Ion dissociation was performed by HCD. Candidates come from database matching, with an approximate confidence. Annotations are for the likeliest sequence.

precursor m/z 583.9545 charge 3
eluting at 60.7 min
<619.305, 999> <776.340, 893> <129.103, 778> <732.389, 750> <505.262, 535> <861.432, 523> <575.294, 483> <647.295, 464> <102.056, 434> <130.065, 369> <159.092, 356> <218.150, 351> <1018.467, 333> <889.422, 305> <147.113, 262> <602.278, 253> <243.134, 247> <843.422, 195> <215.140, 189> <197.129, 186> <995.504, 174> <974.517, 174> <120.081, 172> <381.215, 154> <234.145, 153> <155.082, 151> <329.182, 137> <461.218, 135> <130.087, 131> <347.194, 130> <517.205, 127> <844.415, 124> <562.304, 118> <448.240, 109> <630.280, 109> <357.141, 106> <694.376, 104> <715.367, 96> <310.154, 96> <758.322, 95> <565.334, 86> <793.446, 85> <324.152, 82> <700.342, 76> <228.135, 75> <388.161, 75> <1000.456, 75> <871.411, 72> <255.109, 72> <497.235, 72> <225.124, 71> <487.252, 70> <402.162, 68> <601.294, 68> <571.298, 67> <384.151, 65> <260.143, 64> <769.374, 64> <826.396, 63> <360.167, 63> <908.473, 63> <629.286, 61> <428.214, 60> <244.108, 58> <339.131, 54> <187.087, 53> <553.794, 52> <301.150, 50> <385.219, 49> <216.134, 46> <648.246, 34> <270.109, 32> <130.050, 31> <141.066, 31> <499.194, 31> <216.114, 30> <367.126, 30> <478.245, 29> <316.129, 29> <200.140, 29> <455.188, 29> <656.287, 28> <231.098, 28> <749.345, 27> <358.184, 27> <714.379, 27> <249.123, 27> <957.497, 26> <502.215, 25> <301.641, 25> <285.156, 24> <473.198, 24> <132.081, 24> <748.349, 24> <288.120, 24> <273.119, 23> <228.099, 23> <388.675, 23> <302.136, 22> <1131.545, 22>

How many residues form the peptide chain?
Peptide length = 16 residues.

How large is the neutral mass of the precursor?
M = (m/z − 1.00728) × 3 = 1748.842 Da.

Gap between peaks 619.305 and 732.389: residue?
A residue mass of 113.084, that of leucine or isoleucine (L/I), matches the observed gap of 113.084.

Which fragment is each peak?
* 102.056 = Imm-E
* 129.103 = y1-H2O
* 130.087 = y1-NH3
* 147.113 = y1
* 159.092 = Imm-W
* 200.140 = y2-H2O
* 215.140 = internal EL-CO
* 216.114 = y4-NH3^2
* 218.150 = y2
* 225.124 = internal EL-H2O
* 228.135 = internal LN
* 231.098 = internal TE
* 243.134 = internal EL
* 244.108 = internal GW
* 255.109 = internal NGT-H2O
* 260.143 = b2
* 270.109 = internal GTE-H2O
* 273.119 = internal NGT
* 285.156 = internal LNG
* 288.120 = internal GTE
* 301.150 = y6-H2O^2
* 301.641 = y6-NH3^2
* 302.136 = internal TEA
* 310.154 = y6^2
* 316.129 = internal WE
* 324.152 = b6^2
* 329.182 = y3-H2O
* 347.194 = y3
* 358.184 = y7-NH3^2
* 388.161 = internal SGGW
* 388.675 = b7^2
* 402.162 = internal NGTE
* 448.240 = y4
* 461.218 = b5
* 487.252 = y5-H2O
* 505.262 = y5
* 601.294 = y6-H2O
* 602.278 = y6-NH3
* 619.305 = y6
* 629.286 = b6-H2O
* 647.295 = b6
* 714.379 = y7-H2O
* 715.367 = y7-NH3
* 732.389 = y7
* 748.349 = a7
* 758.322 = b7-H2O
* 776.340 = b7
* 843.422 = y8-H2O
* 861.432 = y8
* 871.411 = b8-H2O
* 889.422 = b8
* 957.497 = y9-NH3
* 974.517 = y9
* 1000.456 = b9-H2O
* 1018.467 = b9
* 1131.545 = b10

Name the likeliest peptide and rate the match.
KMSGGWELELNGTEAK, probability 0.99

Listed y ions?
y1, y2, y3, y4, y5, y6, y7, y8 and y9.

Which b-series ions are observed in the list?
b2, b5, b6, b7, b8, b9 and b10.

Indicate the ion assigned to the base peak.
The identity of the m/z 619.305 peak is y6: the last 6 residues (NGTEAK), charge 1+.